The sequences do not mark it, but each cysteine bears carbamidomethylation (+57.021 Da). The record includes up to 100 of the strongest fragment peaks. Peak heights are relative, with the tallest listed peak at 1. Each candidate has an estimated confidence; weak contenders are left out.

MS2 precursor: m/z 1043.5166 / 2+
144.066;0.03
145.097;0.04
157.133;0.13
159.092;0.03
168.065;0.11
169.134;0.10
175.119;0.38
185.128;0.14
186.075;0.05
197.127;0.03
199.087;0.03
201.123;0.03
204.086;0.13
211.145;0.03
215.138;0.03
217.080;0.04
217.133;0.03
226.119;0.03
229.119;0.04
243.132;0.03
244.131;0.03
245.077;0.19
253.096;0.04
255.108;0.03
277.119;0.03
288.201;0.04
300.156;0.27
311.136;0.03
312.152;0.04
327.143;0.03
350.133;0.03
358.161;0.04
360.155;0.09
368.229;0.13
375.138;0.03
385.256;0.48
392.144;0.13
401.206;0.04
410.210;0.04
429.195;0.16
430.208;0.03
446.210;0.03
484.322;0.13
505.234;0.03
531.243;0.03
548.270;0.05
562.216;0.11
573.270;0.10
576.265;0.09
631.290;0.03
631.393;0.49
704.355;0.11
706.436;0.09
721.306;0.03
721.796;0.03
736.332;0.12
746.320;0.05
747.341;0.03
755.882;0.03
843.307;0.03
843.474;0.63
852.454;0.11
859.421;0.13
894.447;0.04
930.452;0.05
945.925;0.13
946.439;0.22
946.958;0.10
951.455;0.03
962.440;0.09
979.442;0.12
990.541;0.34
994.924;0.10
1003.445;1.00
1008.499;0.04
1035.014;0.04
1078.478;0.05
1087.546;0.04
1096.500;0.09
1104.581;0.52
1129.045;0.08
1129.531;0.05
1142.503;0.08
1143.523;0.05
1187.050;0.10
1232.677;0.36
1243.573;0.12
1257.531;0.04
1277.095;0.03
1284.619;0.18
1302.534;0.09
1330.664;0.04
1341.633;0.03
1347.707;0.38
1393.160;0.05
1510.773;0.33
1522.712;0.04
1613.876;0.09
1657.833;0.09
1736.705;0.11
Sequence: ALDEFYDKNFPDFVPLR
Certainty: 0.99
Calculated mass: 2085.0207 Da | Mass error: -1.0 ppm | Bonds covered: 14 of 16 | Taxon: Dreissena polymorpha | Observed mass: 2085.019 Da | Order not fixed by the main ion series: A1-L2, P11-D12
Marked peaks:
157.133  a2
169.134  int(VP-CO)
175.119  y1
185.128  b2
197.127  int(VP)
201.123  int(LD-CO)
211.145  int(PL)
217.080  int(DE-CO)
229.119  int(LD)
244.131  int(DK)
245.077  int(DE)
277.119  int(EF)
288.201  y2
300.156  b3
358.161  int(LDE)
360.155  int(FPD)
368.229  y3-NH3
385.256  y3
392.144  int(DEF)
401.206  a4
429.195  b4
484.322  y4
548.270  a5
576.265  b5
631.393  y5
755.882  y12(2+)
843.474  y7
951.455  y15(2+)
990.541  y8
1035.014  prec-NH3(2+)
1078.478  b9-H2O
1087.546  y9-NH3
1096.500  b9
1104.581  y9
1232.677  y10
1243.573  b10
1330.664  y11-NH3
1347.707  y11
1510.773  y12
1657.833  y13

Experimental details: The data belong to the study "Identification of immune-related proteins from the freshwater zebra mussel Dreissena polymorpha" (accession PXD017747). The sample under study is from Dreissena polymorpha. Hemolymph centrifuged into hemocytes (Tri-reagent extraction) and plasma (acetone precipitation); short SDS-PAGE migration, single band, trypsin digestion; nanoLC C18 90 min gradient, Q Exactive HF data-dependent Top20, spectral counting. Proteolysis: trypsin. The instrument in this experiment was Q Exactive HF.